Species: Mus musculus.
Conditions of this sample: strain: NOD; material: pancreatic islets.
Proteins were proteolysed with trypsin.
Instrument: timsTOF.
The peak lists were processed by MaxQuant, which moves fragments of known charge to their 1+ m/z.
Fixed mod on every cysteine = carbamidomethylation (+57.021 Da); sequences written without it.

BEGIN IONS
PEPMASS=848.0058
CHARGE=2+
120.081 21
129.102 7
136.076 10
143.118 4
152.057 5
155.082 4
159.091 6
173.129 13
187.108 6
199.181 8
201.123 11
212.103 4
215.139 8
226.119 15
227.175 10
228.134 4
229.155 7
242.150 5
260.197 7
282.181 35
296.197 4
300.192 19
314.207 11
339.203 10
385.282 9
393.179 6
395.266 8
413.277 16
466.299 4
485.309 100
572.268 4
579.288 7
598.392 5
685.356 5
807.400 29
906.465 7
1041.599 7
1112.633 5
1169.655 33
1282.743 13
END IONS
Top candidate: VSILIGASQDLIPQLK, probability 0.99
PTMs: none; Mass error: -0.5 ppm; Bond coverage: 9 of 15; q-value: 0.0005; Protein match: Catechol O-methyltransferase (Comt, O88587); Location: 155-170; Organism: Mus musculus; Stretches of unproven order: V1-S2, S8-L11, P13-Q14, L15-K16
Peak assignments: y4 485.31, b3-H2O 282.18, y11 1169.66, b3 300.19, b4 413.28, internal PQ 226.12, y12 1282.74, internal SI-CO 173.13, internal SI 201.12, internal SIL 314.21, internal IPQ 339.20, internal IL 227.18, a4 385.28, internal IL-CO 199.18, b4-H2O 395.27, y2 260.20, y1-H2O 129.10, y9 1041.60, b2 187.11, y10 1112.63, y5 598.39, internal QL 242.15, internal SIL-H2O 296.20